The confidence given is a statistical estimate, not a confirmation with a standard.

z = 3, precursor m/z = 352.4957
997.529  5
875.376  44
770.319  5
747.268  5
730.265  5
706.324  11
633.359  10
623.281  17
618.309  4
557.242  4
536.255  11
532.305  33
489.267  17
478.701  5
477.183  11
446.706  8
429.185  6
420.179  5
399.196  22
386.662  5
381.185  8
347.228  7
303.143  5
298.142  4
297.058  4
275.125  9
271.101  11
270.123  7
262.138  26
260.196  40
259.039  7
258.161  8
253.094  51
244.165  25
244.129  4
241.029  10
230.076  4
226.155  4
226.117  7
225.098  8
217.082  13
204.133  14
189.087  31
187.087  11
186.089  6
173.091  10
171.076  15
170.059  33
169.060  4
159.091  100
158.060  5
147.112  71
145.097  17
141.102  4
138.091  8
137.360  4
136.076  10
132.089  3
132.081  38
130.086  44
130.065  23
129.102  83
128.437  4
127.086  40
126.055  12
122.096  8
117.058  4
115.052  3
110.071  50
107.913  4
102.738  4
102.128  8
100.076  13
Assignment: VWM[Oxidation]SHHDK
Certainty: almost certain, 99%
Molecular formula: C46H66N14O13S; Mass error: -0.2 ppm; Bond coverage: 7 of 7; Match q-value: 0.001; Protein: GMP synthase [glutamine-hydrolyzing] (DASC09_029500, A0AAV5QM50); Precursor neutral mass: 1054.465 Da; Termini: one end was not made by the enzyme; Residues the ladder does not order: none
Peaks accounted for:
* 110.071 = immonium H
* 129.102 = y_1-18
* 130.086 = y_1-17
* 147.112 = y_1
* 159.091 = immonium W
* 244.129 = y_2-18
* 258.161 = a_2
* 262.138 = y_2
* 303.143 = y_5-18^2
* 381.185 = y_3-18
* 399.196 = y_3
* 446.706 = y_7-64^2
* 477.183 = internal-SHHD
* 478.701 = y_7^2
* 536.255 = y_4
* 623.281 = y_5
* 706.324 = y_6-64
* 770.319 = y_6

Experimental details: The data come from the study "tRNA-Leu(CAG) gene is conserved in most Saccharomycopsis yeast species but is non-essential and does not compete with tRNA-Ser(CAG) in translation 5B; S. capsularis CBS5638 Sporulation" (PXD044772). The origin of the sample is Saccharomycopsis capsularis. Sample details: strain: CBS5638; material: cells; treatment: sporulation; time: 24 days; medium: YM agar. Digestion: trypsin. Mass spectrometer: Q Exactive. Processing: isotope clusters collapsed and converted to charge 1; other peaks left as measured.